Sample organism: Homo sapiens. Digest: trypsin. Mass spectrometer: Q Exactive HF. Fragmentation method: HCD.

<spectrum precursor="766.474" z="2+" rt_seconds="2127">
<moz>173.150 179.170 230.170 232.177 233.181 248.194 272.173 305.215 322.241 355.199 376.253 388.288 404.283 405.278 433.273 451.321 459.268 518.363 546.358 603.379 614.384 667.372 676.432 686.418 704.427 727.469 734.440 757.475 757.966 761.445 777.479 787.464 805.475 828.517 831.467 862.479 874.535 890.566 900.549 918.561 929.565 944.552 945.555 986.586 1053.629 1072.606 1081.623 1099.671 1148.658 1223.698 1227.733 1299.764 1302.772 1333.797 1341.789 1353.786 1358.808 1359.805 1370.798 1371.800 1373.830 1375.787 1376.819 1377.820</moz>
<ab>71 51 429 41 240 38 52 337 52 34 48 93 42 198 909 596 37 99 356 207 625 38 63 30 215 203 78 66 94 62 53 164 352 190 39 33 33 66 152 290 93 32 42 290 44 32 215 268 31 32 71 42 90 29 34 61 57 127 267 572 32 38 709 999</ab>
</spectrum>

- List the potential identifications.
  1. (+304.21)-QLGTTIYK(+304.21)	99%

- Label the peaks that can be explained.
  451.321 (y1), 614.384 (y2), 727.469 (y3), 828.517 (y4), 929.565 (y5), 986.586 (y6), 1099.671 (y7), 433.273 (b1), 546.358 (b2), 603.379 (b3), 704.427 (b4), 805.475 (b5), 918.561 (b6), 1081.623 (b7), 686.418 (b4-H2O), 787.464 (b5-H2O), 900.549 (b6-H2O), 405.278 (a1), 518.363 (a2), 676.432 (a4), 777.479 (a5), 890.566 (a6), 1053.629 (a7), 757.966 (precursor-NH3^2+), 305.215 (cleaved tag)

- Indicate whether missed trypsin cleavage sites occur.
  No missed cleavages.

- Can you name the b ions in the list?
  b1, b2, b3, b4, b5, b6 and b7.

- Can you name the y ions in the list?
  y1, y2, y3, y4, y5, y6 and y7.